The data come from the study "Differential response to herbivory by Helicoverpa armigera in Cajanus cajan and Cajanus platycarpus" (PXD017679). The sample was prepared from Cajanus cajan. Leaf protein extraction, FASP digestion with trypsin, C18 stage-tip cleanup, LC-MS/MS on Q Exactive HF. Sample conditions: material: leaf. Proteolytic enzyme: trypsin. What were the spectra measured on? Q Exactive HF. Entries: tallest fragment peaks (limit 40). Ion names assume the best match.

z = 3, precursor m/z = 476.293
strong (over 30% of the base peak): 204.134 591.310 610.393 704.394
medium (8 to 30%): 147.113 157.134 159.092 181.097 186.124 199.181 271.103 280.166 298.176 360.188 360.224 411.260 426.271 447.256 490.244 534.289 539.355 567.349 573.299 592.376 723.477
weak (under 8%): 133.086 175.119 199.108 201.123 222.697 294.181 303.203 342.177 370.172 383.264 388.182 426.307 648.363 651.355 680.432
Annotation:
- 147.113: y1+ +K
- 204.134: y2+ +G
- 303.203: y3+ +V
- 360.224: y4+ +G
- 447.256: y5+ +S
- 534.289: y6+ +S
- 591.310: y7+ +G
- 704.394: y8+ +I
- 610.393: b6+
- 723.477: b7+ +L
- 186.124: y2-H2O+
- 573.299: y7-H2O+
- 592.376: b6-H2O+
- 157.134: a2+
- 181.097: internal PT-H2O
- 199.108: internal PT
- 201.123: internal TV
- 280.166: internal PTV-H2O
- 298.176: internal PTV
- 383.264: internal VLIG
- 411.260: internal PTVL
- 426.271: internal KPTV
Potential peptides:
#1 AIKPTVLIGSSGVGK | 99%
Chemical formula: C64H115N17O19; Theoretical neutral mass: 1425.8555 Da; Matched intensity: 73%; Bond coverage: 9 of 14; Protein match: Malic enzyme (KK1_035616, A0A151RKB6); Protein positions: 410-424; Species: Cajanus cajan